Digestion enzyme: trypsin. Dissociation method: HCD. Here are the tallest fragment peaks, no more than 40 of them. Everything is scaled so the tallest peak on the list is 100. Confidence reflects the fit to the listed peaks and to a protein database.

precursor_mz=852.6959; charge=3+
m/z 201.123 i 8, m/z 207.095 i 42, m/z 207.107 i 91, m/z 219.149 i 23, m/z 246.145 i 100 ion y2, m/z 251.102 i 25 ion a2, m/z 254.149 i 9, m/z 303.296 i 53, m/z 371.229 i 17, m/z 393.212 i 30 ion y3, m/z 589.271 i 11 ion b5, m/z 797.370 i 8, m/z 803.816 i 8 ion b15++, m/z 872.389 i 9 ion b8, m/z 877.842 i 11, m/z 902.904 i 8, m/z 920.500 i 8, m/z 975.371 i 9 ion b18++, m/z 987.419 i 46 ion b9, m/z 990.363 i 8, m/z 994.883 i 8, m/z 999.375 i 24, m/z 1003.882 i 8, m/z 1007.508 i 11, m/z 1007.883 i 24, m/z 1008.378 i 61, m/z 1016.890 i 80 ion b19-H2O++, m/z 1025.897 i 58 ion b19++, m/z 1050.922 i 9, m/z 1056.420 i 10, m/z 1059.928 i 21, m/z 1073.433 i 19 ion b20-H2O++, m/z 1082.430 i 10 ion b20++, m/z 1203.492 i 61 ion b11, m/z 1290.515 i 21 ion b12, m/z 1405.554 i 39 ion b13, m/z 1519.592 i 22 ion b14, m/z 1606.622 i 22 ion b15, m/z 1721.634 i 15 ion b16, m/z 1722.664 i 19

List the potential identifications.
DYGPRPDADSESDNSDNNTIFVQ
Match probability: 0.99
Lower-ranked matches: none found

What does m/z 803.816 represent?
What appears at m/z 803.816 is b15++, namely the first 15 residues (DYGPRPDADSESDNS), charge 2+.